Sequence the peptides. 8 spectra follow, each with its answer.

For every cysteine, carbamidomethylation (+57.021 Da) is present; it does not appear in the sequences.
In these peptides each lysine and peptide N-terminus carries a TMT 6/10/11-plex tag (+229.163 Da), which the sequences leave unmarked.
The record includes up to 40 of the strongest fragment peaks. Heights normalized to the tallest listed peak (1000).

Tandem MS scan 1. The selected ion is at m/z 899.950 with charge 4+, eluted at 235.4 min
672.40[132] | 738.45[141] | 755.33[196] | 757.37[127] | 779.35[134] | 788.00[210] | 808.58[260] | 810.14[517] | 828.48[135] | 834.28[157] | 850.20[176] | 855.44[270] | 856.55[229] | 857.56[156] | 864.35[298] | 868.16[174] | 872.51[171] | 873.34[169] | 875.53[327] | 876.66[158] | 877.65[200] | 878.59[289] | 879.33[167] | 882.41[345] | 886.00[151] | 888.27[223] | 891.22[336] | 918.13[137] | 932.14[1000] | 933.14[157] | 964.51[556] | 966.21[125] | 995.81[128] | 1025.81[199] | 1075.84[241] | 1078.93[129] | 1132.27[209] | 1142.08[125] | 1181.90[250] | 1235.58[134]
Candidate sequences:
#1 SALQAIGVEAHQAIMIGDDIVGDVGGAQQCGMR (90%)
Bonds covered: 8 of 32
Measured neutral mass: 3595.771 Da
Ions assigned: y6+ = 779.35, y7+ = 850.20, y9+ = 964.51, y12+ = 1235.58, y17++ = 868.16, b15++ = 875.53, b16++ = 932.14, b19++ = 1075.84, b20++ = 1132.27, b21++ = 1181.90, b14++ or y23+++ = 810.14

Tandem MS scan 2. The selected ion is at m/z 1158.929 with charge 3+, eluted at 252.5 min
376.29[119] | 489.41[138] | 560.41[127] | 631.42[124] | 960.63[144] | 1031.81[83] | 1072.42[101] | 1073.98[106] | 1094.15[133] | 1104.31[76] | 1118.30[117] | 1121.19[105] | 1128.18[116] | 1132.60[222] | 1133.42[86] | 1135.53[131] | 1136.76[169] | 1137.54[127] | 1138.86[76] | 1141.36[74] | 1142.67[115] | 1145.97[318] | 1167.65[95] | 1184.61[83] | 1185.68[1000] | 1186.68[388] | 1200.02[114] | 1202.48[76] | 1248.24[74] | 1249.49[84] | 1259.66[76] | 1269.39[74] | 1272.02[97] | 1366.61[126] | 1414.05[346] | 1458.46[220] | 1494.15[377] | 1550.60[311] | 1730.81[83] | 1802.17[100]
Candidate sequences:
#1 EPVGEDESIPEDVLNFDDLTADTLAALK (90%)
Bonds covered: 9 of 27
From protein: Serine--tRNA ligase, cytoplasmic (Sars1, Q6P799)
Measured neutral mass: 3473.765 Da
Ions assigned: y1+ = 376.29, y2+ = 489.41, y3+ = 560.41, y4+ = 631.42, y7+ = 960.63, y9+ = 1132.60, y19++ = 1145.97, y20++ = 1202.48, b8+ = 1072.42, b9+ = 1185.68, b23++ = 1366.61, b25++ = 1458.46, b26++ = 1494.15, b27++ = 1550.60, y19-H2O++ = 1136.76, b9-H2O+ = 1167.65, b24-H2O++ = 1414.05, y9+ M+1 = 1133.42, b9+ M+1 = 1186.68

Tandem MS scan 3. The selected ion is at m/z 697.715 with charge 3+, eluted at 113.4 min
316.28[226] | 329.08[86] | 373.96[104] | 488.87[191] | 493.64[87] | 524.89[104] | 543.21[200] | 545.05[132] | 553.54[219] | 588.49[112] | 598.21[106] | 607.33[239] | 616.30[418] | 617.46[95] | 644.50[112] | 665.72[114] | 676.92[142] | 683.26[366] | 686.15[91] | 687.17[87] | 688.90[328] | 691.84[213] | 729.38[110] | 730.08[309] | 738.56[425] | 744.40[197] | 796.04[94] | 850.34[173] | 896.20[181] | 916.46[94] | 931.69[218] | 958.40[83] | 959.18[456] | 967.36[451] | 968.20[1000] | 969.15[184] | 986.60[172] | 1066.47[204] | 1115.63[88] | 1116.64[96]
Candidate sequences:
#1 ATVDQIEETEDVKR (99%)
Bonds covered: 9 of 13
From protein: Epiplakin 1 (Eppk1, A0A8I6AHY5)
Measured neutral mass: 2090.123 Da
Ions assigned: y3++ = 316.28, y4++ = 373.96, y6++ = 488.87, y7++ = 553.54, y10++ = 738.56, y11++ = 796.04, y13++ = 896.20, b4+ = 616.30, b5+ = 744.40, b7+ = 986.60, b7++ = 493.64, b8+ = 1115.63, b13++ = 959.18, y4-NH3+ or y10-H2O++ = 729.38, precursor-H2O+++ = 691.84, b4+ M+1 = 617.46

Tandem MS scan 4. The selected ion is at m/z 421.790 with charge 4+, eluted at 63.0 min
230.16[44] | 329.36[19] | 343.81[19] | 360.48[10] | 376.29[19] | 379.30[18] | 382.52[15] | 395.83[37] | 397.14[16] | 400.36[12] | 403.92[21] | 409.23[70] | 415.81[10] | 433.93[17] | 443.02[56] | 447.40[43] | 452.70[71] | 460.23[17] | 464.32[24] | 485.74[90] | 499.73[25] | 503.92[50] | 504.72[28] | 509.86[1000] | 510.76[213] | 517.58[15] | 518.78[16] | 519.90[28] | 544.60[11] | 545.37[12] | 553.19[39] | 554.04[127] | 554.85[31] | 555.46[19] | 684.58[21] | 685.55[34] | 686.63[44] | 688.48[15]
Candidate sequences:
#1 VKAHGKK (90%)
Bonds covered: 3 of 6
Measured neutral mass: 1683.131 Da
Ions assigned: y3++ = 395.83, y4++ = 464.32, b2+ = 686.63

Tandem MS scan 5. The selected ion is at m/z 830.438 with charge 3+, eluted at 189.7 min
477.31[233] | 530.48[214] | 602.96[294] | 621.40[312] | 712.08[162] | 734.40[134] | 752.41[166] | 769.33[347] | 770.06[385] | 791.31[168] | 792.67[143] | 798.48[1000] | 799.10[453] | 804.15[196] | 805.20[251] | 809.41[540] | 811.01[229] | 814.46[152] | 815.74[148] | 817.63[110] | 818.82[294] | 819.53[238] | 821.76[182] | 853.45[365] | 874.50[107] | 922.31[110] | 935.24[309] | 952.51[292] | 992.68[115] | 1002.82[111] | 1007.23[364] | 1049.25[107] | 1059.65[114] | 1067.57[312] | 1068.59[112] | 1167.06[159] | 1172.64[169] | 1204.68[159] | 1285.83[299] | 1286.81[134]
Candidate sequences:
#1 YIDIGPNGLLHDVTCDTK (99%)
Bonds covered: 12 of 17
From protein: Cytochrome P450 2c13 (Cyp2c13, M0RD38)
Measured neutral mass: 2488.292 Da
Ions assigned: y2+ = 477.31, y4+ = 752.41, y5+ = 853.45, y6+ = 952.51, y7+ = 1067.57, y8+ = 1204.68, y8++ = 602.96, y15++ = 935.24, y16++ = 992.68, y17++ = 1049.25, b3+ = 621.40, b4+ = 734.40, b8+ = 1059.65, b8++ = 530.48, b9+ = 1172.64, b10+ = 1285.83, b11++ = 712.08, b12++ = 769.33, b13++ = 818.82, b16++ = 1007.23, y7+ M+1 = 1068.59, b10+ M+1 = 1286.81

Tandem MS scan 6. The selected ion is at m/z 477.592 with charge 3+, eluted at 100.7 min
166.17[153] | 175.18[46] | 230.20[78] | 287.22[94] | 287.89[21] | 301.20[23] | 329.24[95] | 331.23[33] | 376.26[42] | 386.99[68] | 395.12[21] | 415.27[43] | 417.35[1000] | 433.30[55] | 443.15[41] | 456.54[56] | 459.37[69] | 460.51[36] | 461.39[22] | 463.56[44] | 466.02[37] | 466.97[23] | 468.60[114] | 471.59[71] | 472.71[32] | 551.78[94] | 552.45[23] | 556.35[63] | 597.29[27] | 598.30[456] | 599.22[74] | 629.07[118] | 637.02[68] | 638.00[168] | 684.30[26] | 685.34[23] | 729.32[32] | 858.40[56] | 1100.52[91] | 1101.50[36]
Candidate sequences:
#1 VPGDMEIERR (99%)
Bonds covered: 6 of 9
From protein: Cytoglobin (Cygb, Q921A4)
Measured neutral mass: 1429.754 Da
Ions assigned: y1+ = 175.18, y2+ = 331.23, y2++ = 166.17, y4++ = 287.22, y6++ = 417.35, y9++ = 551.78, b1+ = 329.24, b4+ = 598.30, b5+ = 729.32, b6+ = 858.40, b8+ = 1100.52, b9++ = 629.07, y3-NH3+ = 443.15, y4-NH3+ = 556.35, a1+ = 301.20, precursor-H2O+++ = 471.59, b4+ M+1 = 599.22, b8+ M+1 = 1101.50

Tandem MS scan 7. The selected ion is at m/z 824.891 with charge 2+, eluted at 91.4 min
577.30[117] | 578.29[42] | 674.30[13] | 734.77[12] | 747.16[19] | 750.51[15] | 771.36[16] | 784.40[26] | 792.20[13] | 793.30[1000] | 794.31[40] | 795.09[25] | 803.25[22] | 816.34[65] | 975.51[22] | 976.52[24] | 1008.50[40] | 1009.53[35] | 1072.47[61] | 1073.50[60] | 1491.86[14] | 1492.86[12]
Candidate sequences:
#1 M[Oxidation]CHPSVDGFTPR (90%)
Bonds covered: 3 of 11
From protein: Carbamoyl-phosphate synthase [ammonia], mitochondrial (Cps1, P07756)
Measured neutral mass: 1647.767 Da
Ions assigned: y5+ = 577.30, y9+ = 975.51, b4+ = 771.36, b7+ = 1072.47, y5+ M+1 = 578.29

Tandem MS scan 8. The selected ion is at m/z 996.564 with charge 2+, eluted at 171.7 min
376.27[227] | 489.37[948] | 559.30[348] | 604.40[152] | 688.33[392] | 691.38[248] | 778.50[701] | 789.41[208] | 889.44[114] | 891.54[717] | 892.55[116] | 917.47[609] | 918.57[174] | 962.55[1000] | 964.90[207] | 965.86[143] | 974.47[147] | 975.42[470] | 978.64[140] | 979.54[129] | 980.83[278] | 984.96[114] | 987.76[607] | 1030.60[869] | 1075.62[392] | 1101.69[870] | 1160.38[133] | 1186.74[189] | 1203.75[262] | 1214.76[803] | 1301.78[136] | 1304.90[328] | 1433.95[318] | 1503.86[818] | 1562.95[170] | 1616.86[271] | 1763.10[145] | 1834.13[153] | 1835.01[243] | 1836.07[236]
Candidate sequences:
#1 SLEETQLALSSDLK (99%)
Bonds covered: 12 of 13
From protein: Cytoskeleton-associated protein 4 (Ckap4, D3ZH41)
Measured neutral mass: 1991.113 Da
Ions assigned: y1+ = 376.27, y2+ = 489.37, y3+ = 604.40, y4+ = 691.38, y5+ = 778.50, y6+ = 891.54, y7+ = 962.55, y8+ = 1075.62, y9+ = 1203.75, y10+ = 1304.90, y11+ = 1433.95, y12+ = 1562.95, b3+ = 559.30, b4+ = 688.33, b5+ = 789.41, b6+ = 917.47, b7+ = 1030.60, b8+ = 1101.69, b9+ = 1214.76, b10+ = 1301.78, b12+ = 1503.86, b13+ = 1616.86, a6+ = 889.44, y9-NH3+ or a9+ = 1186.74, precursor-H2O++ = 987.76, y6+ M+1 = 892.55, b6+ M+1 = 918.57

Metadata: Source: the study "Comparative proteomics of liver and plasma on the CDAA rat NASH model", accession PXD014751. Sample from Rattus norvegicus. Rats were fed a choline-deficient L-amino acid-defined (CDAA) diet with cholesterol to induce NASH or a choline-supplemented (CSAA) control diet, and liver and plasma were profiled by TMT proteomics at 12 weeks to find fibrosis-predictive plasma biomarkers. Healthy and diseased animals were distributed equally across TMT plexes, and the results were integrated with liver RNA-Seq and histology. Recorded for this sample: strain: Han Wistar (RjHan:WI); time: 12 weeks on diet; diet: CDAA and CSAA animals mixed in one TMT plex. The digestion used trypsin. Setup: Orbitrap Fusion Lumos, CID. The fragment scans are low resolution (about ±0.5 m/z).